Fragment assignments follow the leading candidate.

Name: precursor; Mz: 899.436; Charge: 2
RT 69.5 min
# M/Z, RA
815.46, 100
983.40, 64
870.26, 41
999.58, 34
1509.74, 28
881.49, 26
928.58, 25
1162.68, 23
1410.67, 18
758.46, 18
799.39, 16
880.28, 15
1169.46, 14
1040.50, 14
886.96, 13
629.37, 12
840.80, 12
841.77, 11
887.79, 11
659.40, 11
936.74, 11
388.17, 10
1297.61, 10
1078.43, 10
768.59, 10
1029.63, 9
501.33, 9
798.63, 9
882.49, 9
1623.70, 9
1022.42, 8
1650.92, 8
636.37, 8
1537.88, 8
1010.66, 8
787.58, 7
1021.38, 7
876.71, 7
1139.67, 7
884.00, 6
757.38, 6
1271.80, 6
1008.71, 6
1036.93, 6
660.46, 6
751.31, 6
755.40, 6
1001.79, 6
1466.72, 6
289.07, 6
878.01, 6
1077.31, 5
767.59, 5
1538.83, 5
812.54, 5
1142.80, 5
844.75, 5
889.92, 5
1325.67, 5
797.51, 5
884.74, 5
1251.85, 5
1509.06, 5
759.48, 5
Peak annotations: 815.46: y7, 983.40: b8, 870.26: b7, 999.58: y9, 1509.74: b13, 928.58: y8, 1162.68: y10, 1410.67: b12, 758.46: y6, 799.39: b6, 1169.46: b10, 1040.50: b9, 629.37: y5, 388.17: y3, 1297.61: b11, 501.33: y4, 1623.70: b14, 1022.42: b9-H2O, 636.37: b5, 289.07: y2, 1325.67: y11, 797.51: y7-H2O, 759.48: y6 isotope
Match: DIDEYYAIGEQIVNR
Estimated confidence: 0.99
Close rivals: none in contention
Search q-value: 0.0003
Neutral mass: 1796.857 Da
Order not fixed by the main ion series: D1-E4

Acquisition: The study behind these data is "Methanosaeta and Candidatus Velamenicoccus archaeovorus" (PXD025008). Recorded for this sample: run type: fraction series; organism: Methanosaeta and Candidatus Velamenicoccus archaeovorus (enrichment culture); material: cells; medium: methanogenic medium with limonene as carbon source; fraction: gel slice 10. Cleaved with trypsin. Peptides were fragmented with CID and the spectra were recorded on LTQ Orbitrap Velos. MS2 resolution: low (0.5 m/z tolerance).